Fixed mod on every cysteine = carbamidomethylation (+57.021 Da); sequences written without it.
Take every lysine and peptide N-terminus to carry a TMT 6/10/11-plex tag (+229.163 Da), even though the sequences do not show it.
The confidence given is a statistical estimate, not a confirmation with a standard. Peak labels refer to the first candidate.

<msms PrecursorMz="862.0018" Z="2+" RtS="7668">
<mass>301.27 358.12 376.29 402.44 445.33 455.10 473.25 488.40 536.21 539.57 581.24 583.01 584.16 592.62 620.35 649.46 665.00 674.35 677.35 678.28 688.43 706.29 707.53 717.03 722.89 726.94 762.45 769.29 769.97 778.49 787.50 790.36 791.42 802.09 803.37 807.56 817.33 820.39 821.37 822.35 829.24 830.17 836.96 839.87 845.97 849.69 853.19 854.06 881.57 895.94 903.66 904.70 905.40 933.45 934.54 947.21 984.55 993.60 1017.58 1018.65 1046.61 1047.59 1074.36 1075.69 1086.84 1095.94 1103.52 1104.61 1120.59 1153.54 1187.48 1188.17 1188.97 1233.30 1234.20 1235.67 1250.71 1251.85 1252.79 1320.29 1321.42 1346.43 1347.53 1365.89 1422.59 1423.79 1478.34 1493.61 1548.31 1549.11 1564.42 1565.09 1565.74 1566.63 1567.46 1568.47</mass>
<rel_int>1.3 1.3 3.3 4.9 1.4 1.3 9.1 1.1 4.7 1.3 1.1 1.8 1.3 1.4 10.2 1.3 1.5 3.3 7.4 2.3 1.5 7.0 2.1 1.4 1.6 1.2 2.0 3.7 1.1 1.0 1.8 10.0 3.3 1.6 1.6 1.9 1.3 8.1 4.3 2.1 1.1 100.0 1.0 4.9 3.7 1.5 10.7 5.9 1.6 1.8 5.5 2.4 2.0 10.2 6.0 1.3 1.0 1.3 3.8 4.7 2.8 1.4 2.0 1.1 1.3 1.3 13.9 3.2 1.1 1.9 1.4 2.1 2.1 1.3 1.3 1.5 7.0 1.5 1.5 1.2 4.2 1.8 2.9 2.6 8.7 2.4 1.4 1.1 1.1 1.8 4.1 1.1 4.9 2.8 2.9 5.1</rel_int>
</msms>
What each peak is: 376.29: y(1) +K, 536.21: y(2) +C, 706.29: y(4) +GL, 820.39: y(5) +N, 933.45: y(6) +L, 1103.52: y(8) +GI, 1250.71: y(9) +F, 1422.59: y(11) +TA, 473.25: b(3) +ATA, 620.35: b(4) +F, 677.35: b(5) +G, 790.36: b(6) +I, 903.66: b(7) +L, 1017.58: b(8) +N, 1074.36: b(9) +G, 1347.53: b(11) +LC, 853.19: parent-H2O²⁺, 678.28: b(5)+i, 791.42: b(6)+i, 821.37: y(5)+i, 904.70: b(7)+i, 934.54: y(6)+i, 1104.61: y(8)+i, 1251.85: y(9)+i, 1423.79: y(11)+i
Rank 1: ATAFGILNGLCK
Posterior probability: 99%
Mods: only the fixed ones
Molecular formula: C72[13C]8H133N17[15N]2O20S
Calculated mass: 1721.9904 Da
Precursor mass error: -0.8 ppm
Share of listed intensity explained: 38%
Cleavages seen: 10 of 11
Precursor neutral mass: 1721.989 Da
Order not shown by the fragments: T2-A3

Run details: Species in the dataset: Homo sapiens and Mus musculus. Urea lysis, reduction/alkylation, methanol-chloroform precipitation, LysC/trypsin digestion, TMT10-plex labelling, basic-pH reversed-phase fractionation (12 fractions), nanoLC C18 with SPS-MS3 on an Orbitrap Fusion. Proteins were subjected to digestion with trypsin. Fragment ions were generated by CID. Low-resolution MS/MS; allow 0.5 m/z on fragment masses.